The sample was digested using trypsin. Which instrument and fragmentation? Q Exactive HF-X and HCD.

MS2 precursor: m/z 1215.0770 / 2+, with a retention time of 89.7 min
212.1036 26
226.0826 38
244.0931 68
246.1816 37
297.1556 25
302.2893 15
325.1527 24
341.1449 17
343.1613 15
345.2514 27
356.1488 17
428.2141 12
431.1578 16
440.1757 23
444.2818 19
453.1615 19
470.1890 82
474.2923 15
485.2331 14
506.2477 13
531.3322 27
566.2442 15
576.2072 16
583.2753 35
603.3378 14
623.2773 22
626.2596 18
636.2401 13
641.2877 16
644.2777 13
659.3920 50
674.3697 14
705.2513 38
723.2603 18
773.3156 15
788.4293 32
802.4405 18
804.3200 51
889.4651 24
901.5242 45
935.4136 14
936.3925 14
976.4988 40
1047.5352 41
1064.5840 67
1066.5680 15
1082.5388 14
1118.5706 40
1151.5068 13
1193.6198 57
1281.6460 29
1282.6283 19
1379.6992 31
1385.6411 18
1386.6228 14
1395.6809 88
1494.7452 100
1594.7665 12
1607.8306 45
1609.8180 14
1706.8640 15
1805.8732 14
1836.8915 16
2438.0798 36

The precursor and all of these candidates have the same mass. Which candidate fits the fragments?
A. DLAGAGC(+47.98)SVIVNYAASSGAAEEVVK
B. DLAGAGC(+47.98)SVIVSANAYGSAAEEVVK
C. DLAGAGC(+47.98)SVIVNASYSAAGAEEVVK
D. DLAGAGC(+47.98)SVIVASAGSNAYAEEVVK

Best fit: A
The number of matched b and y ions is 19 for A, 15 for B, 16 for C and 14 for D.

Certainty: 90%
Peak assignments:
m/z 246.1816: y2
m/z 345.2514: y3
m/z 428.2141: b5
m/z 474.2923: y4
m/z 485.2331: b6
m/z 603.3378: y5
m/z 636.2401: b7
m/z 674.3697: y6
m/z 705.2513: b8-H2O
m/z 723.2603: b8
m/z 802.4405: y8
m/z 804.3200: b9-H2O
m/z 889.4651: y9
m/z 935.4136: b10
m/z 976.4988: y10
m/z 1047.5352: y11
m/z 1118.5706: y12
m/z 1281.6460: y13
m/z 1395.6809: y14
m/z 1494.7452: y15
m/z 1607.8306: y16